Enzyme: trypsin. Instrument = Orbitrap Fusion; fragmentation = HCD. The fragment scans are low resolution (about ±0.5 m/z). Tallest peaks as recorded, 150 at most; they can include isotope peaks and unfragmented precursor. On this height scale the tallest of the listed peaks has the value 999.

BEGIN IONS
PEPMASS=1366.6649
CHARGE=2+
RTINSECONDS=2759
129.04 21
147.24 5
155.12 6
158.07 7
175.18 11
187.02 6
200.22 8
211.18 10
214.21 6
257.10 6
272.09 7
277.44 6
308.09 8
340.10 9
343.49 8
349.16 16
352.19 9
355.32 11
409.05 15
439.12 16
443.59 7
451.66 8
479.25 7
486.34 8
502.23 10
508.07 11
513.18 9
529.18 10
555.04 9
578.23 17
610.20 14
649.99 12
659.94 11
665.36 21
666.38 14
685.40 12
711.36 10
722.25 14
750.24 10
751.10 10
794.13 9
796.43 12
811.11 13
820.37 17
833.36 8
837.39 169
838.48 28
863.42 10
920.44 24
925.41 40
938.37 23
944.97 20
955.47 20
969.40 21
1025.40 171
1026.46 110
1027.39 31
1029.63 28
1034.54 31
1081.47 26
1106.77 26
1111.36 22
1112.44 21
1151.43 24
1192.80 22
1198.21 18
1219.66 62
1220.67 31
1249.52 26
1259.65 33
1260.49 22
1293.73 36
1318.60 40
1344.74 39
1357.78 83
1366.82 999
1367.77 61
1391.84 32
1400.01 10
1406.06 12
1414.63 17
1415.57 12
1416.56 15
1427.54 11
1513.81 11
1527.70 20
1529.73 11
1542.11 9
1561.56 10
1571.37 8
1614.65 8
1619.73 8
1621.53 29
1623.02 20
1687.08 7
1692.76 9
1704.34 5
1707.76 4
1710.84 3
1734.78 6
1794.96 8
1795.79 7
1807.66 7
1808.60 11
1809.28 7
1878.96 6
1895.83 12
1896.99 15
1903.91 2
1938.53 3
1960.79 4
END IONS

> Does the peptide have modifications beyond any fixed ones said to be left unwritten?
No, there is none to report.

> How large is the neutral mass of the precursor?
The value is 2731.315 Da, the product of (m/z − 1.00728) and 2.

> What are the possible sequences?
LTHRLTDTPAIVSTDADEMSTQMAK
Posterior probability: 99%

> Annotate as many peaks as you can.
1025.40 -> b_19-H2O(2+); 837.39 -> b_7; 1357.78 -> p-H2O(2+); 1219.66 -> b_11; 1318.60 -> b_12; 925.41 -> y_8; 1293.73 -> b_24(2+); 1259.65 -> y_23(2+); 1220.67 -> b_11 iso1; 1034.54 -> b_19(2+); 838.48 -> b_7 iso1; 1106.77 -> b_10; 920.44 -> b_8-H2O; 938.37 -> b_8; 1192.80 -> b_22(2+); 1111.36 -> y_10; 665.36 -> y_6; 129.04 -> y_1-H2O; 578.23 -> y_5; 1414.63 -> y_13; 820.37 -> b_7-NH3; 349.16 -> y_3; 1896.99 -> y_18 iso1; 722.25 -> b_6; 796.43 -> y_7; 1895.83 -> y_18; 1415.57 -> y_13 iso1; 508.07 -> b_4; 352.19 -> b_3; 1692.76 -> b_16; 1794.96 -> y_17; 200.22 -> y_2-H2O; 1795.79 -> y_17 iso1; 187.02 -> a_2; 147.24 -> y_1

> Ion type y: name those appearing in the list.
y1, y3, y5, y6, y7, y8, y10, y13, y17, y18 and y23.